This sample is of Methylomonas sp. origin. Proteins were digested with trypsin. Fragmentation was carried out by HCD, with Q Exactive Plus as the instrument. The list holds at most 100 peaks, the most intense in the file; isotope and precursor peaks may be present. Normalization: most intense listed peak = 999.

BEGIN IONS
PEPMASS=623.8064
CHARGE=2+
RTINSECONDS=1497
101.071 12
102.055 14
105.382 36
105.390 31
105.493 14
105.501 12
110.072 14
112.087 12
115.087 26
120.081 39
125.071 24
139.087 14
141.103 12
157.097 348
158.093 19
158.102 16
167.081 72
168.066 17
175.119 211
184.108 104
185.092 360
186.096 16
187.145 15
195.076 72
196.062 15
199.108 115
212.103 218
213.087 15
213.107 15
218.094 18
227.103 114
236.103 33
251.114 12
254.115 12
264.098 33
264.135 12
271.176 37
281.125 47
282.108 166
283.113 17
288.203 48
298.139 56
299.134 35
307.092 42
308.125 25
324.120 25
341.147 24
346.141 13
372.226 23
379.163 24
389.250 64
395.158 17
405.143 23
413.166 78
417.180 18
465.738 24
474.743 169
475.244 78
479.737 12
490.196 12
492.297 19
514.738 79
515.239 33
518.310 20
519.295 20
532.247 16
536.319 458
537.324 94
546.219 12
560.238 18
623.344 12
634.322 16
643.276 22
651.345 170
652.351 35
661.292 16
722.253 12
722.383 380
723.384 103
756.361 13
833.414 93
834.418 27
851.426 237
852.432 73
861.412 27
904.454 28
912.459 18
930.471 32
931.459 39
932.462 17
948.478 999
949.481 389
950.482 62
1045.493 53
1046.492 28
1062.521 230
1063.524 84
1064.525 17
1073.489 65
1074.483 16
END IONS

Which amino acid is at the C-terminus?
Arginine [R].

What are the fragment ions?
mz,ion
175.12,y1
288.20,y2
389.25,y3
536.32,y4
651.35,y5
722.38,y6
851.43,y7
948.48,y8
474.74,y8²⁺
1062.52,y9
185.09,b2
299.13,b3
158.09,y1-NH3
271.18,y2-NH3
372.23,y3-NH3
518.31,y4-H2O
519.30,y4-NH3
634.32,y5-NH3
833.41,y7-H2O
930.47,y8-H2O
931.46,y8-NH3
465.74,y8-H2O²⁺
1045.49,y9-NH3
167.08,b2-H2O
281.13,b3-H2O
282.11,b3-NH3
379.16,b4-NH3
157.10,a2
184.11,int PN-CO
199.11,int PE-CO
212.10,int PN
227.10,int PE
298.14,int PEA
341.15,int NPE
413.17,int PEAD
560.24,int PEADF
102.06,imm E
112.09,imm R-NH3
120.08,imm F
158.10,a2 13C
186.10,b2 13C
213.11,int PN 13C
283.11,b3-NH3 13C
475.24,y8²⁺ 13C
537.32,y4 13C
652.35,y5 13C
723.38,y6 13C
834.42,y7-H2O 13C
852.43,y7 13C
932.46,y8-NH3 13C
949.48,y8 13C
950.48,y8 13C2
1046.49,y9-NH3 13C
1063.52,y9 13C
1064.53,y9 13C2

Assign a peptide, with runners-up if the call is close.
SPNPEADFTLR
Conf.: high, 99%
Runners-up: none close

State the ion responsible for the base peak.
At m/z 948.478: y8, corresponding to the last 8 residues (PEADFTLR), charge 1+.

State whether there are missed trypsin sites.
No missed cleavages.

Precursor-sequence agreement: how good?
The theoretical m/z is 623.8068, which gives an error of -0.6 ppm.

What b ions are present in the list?
b2 and b3.